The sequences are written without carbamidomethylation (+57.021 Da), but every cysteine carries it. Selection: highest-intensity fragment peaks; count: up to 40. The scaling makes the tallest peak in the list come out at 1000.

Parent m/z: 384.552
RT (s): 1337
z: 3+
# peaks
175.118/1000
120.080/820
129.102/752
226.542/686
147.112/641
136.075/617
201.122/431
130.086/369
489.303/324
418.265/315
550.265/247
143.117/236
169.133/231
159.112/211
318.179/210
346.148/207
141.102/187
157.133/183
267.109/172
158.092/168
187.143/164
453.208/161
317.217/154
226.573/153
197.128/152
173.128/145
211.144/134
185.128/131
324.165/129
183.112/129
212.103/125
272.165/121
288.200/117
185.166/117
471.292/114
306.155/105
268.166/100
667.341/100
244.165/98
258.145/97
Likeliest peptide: SVHEPLATGIK
Confidence: very strong, 99%
Matched intensity: 37%
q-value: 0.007
Measured neutral mass: 1150.634 Da
Order not shown by the fragments: S1-H3, G9-I10
Peak identities: 129.102 y1-H2O | 130.086 y1-NH3 | 147.112 y1 | 159.112 y3²⁺ | 201.122 y4-NH3²⁺ | 306.155 b3-H2O | 317.217 y3 | 324.165 b3 | 418.265 y4 | 453.208 b4 | 471.292 y5-H2O | 489.303 y5 | 550.265 b5

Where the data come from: Sample conditions: material: tomb wall material. Protein cleavage by trypsin. Instrument of acquisition: Orbitrap Exploris 480.